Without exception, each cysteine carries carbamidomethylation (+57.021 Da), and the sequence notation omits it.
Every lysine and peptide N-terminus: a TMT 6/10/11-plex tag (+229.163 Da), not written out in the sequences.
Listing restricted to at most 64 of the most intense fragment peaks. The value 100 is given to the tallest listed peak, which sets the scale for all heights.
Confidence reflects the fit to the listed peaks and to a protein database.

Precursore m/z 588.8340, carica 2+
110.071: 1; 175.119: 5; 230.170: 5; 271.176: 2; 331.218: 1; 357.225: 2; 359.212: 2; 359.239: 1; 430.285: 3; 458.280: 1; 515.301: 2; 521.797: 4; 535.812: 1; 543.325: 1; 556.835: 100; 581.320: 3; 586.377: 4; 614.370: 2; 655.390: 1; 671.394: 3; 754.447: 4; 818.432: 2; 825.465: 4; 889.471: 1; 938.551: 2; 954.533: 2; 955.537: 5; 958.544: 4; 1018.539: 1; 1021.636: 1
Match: EVGVGM[Oxidation]ALR
Est. probability: 90%
Runners-up: n/a
Theoretical neutral mass: 1175.6535 Da; Precursor mass error: -0.1 ppm; Intensity explained: 82%; Cleavages seen: 8 of 8; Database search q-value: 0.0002; Precursor neutral mass: 1175.653 Da
Assigned peaks:
110.071: 1 ?; 175.119: 5 y1; 230.170: 5 whole tag; 271.176: 2 y2-NH3; 331.218: 1 a1; 357.225: 2 ?; 359.212: 2 b1; 359.239: 1 y3; 430.285: 3 a2; 458.280: 1 b2; 515.301: 2 b3; 521.797: 4 ?; 535.812: 1 ?; 543.325: 1 ?; 556.835: 100 parent-CH4SO²⁺; 581.320: 3 ?; 586.377: 4 a4; 614.370: 2 b4; 655.390: 1 y7-CH4SO; 671.394: 3 b5; 754.447: 4 ?; 818.432: 2 b6; 825.465: 4 b7-CH4SO; 889.471: 1 b7; 938.551: 2 b8-CH4SO; 954.533: 2 ?; 955.537: 5 ?; 958.544: 4 ?; 1018.539: 1 ?; 1021.636: 1 ?

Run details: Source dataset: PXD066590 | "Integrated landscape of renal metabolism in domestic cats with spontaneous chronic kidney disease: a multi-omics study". Origin (species): Felis catus. Sample details: material: kidney medulla. The proteins underwent trypsin digestion. Spectra were acquired on Orbitrap Fusion Lumos.